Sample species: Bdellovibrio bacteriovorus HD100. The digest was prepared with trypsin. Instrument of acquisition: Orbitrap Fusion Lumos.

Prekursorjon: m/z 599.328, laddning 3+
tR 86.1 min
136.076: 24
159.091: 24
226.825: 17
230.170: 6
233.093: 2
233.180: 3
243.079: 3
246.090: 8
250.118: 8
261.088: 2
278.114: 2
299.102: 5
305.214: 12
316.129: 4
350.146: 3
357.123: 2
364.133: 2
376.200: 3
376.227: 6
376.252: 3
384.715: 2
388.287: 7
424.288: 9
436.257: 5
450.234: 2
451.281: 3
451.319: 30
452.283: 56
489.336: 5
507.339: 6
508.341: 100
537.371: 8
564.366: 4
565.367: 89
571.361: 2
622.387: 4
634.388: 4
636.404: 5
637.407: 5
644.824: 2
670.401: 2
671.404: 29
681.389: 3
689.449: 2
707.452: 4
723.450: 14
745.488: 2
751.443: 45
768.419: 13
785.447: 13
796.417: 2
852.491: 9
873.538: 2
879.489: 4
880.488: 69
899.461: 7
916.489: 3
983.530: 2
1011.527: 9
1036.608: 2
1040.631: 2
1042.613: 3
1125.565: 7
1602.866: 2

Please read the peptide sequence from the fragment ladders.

Precursor at m/z 599.328 and 3+, hence neutral mass 1794.962 Da.

y ladder, read from the C-terminal end, beginning with water plus a proton (19.018):
y1 451.319: +432.301 = K(+304.21)
y2 508.341: +57.022 = G
y3 671.404: +163.063 = Y
y4 785.447: +114.043 = N
y5 916.489: +131.042 = M
The whole peptide (MH+) lies 879.48 above the last y ion, matching a gap that this step does not resolve

For the b series, read from the N-terminus and start from a proton (1.007):
b1 452.283: +451.276 = F with the terminal +304.21
b2 565.367: +113.084 = L/I
b3 751.443: +186.076 = W
b4 880.488: +129.045 = E
b5 1011.527: +131.039 = M
b6 1125.565: +114.038 = N
The whole peptide (MH+ - H2O) lies 652.39 above the last b ion, matching a gap that this step does not resolve

With a calculated mass of 1794.962 Da, (tmtpro)-FLWEMNYGK(tmtpro) is the matched peptide. The masses do not tell L from I, so that choice is not read from the ladders.

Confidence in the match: high
Peak annotations: 136.076: imm Y, 159.091: imm W, 233.093: int. EM-CO, 243.079: int. EM-H2O, 246.090: int. MN, 250.118: int. NY-CO, 261.088: int. EM, 278.114: int. NY, 305.214: intact tag, 316.129: int. WE, 384.715: y4-NH3 2+, 424.288: a1, 450.234: y5-NH3 2+, 451.319: y1, 452.283: b1, 508.341: y2, 537.371: a2, 565.367: b2, 671.404: y3, 723.450: a3, 751.443: b3, 768.419: y4-NH3, 785.447: y4, 852.491: a4, 880.488: b4, 899.461: y5-NH3, 916.489: y5, 983.530: a5, 1011.527: b5, 1125.565: b6